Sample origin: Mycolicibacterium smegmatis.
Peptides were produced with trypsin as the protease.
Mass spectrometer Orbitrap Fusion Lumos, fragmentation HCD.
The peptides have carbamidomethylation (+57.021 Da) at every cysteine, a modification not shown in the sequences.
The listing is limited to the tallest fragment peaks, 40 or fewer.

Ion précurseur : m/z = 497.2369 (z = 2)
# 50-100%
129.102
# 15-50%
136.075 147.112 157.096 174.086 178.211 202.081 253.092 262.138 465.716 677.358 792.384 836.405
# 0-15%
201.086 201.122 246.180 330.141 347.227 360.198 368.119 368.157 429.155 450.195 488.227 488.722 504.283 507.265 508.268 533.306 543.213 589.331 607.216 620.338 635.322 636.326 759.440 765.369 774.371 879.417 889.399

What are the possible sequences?
NSDGSWTVK
P(correct): 99%
Lower-ranked matches: none close

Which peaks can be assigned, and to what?
y1-H2O = 129.10 | y6 = 677.36 | y1 = 147.11 | a2 = 174.09 | y7 = 792.38 | b2 = 202.08 | y8 = 879.42 | y4 = 533.31 | y3 = 347.23 | y2 = 246.18 | parent-H2O(2+) = 488.23 | y5 = 620.34 | parent-NH3(2+) = 488.72 | y7-H2O = 774.37

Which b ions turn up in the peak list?
b2.

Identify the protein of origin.
Probable malate:quinone oxidoreductase (mqo, A0QVL2), residues 218 to 226.

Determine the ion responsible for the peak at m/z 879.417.
The signal at m/z 879.417 is annotated y8: the last 8 residues (SDGSWTVK), charge 1+.